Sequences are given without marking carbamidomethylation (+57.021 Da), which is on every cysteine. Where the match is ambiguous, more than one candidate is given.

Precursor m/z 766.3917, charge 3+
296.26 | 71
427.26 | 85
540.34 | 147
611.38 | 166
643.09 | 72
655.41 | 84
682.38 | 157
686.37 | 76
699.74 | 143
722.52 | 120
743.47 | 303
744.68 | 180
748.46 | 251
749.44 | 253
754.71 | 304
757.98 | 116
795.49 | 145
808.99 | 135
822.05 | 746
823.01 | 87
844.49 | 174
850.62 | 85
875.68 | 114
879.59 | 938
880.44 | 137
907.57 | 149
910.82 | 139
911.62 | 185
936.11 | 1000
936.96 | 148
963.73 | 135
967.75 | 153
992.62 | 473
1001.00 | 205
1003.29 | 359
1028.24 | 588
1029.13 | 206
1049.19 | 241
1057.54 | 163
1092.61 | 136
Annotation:
- 936.11: y16++
- 879.59: y15++
- 822.05: y14++
- 992.62: y17++
- 1049.19: y18++
- 540.34: b5
- 699.74: y18+++
- 1092.61: y19++
- 427.26: b4
- 655.41: b6
- 296.26: b3-H2O
Proposed peptides:
  ISLLLDPGSFVESDMFVEHR[+6.0201], 0.90
Molecular formula: C97[13C]6H159N25O32S; Monoisotopic mass: 2296.1505 Da; Mass error: +1.2 ppm; Backbone bonds with an ion: 6 of 19; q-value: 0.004

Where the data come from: Organism(s): Homo sapiens. Protease: trypsin. Spectra were acquired on LTQ Orbitrap Velos. The fragment scans are low resolution (about ±0.5 m/z).